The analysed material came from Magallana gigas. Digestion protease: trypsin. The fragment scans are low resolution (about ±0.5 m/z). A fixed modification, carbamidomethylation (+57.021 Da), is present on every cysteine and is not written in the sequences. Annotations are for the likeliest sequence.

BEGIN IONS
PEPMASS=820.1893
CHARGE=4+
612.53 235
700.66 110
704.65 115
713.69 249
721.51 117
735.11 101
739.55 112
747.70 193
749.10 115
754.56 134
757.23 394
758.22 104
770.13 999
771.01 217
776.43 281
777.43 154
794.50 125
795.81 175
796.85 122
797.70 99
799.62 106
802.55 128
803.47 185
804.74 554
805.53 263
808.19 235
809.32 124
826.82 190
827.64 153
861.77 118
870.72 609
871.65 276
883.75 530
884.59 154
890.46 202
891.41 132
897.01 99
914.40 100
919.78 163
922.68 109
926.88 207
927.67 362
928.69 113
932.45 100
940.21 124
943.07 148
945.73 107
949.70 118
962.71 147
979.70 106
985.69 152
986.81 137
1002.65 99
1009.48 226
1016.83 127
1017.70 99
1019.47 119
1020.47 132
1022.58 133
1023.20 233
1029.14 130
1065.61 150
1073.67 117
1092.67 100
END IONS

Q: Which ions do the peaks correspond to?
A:
mz,ion
776.43,y6+
890.46,y7+
1019.47,y8+
770.13,y13++
883.75,y15++
962.71,y17++
757.23,b15++
870.72,b17++
1073.67,b21++
804.74,b16-H2O++
777.43,y6+ iso1
891.41,y7+ iso1

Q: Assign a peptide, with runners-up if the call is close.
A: NIRDAILSIVGAMASLNPPVLLENPDNQFR 99%